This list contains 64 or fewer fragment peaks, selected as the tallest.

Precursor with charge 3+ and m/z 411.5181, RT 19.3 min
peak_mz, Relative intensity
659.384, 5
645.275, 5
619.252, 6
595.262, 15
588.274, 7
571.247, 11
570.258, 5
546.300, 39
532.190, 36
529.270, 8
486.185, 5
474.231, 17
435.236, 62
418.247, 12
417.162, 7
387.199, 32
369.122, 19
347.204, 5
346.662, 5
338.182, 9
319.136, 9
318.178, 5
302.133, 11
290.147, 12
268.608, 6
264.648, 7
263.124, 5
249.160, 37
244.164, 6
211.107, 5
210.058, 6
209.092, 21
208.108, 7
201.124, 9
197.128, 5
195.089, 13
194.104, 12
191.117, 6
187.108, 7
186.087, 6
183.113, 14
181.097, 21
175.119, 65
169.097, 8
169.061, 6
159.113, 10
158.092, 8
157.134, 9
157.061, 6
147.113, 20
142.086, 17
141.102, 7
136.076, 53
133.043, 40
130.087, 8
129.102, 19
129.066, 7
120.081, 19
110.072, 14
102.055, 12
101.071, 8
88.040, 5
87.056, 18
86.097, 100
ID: K[Carboxymethyl]DDDLNSPDR (prob. 70%)
Labelled peaks: imm L/I (86.097) | imm N (87.056) | imm D (88.040) | y(1)-NH3 (158.092) | a(1) (159.113) | y(1) (175.119) | y(3)++ (194.104) | y(2) (290.147) | b(2) (302.133) | y(3) (387.199) | b(3) (417.162) | y(4) (474.231) | b(4) (532.190) | y(5)-H2O (570.258) | y(5)-NH3 (571.247) | y(5) (588.274) | b(5) (645.275)

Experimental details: Organisms in this study: Caenorhabditis elegans and Homo sapiens. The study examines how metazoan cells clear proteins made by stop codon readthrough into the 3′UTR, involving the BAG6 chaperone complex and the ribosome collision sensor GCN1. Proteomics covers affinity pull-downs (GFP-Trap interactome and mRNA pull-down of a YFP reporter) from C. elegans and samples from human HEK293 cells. For digestion, trypsin was used. The measurements used Q Exactive HF as the mass spectrometer and HCD for fragmentation.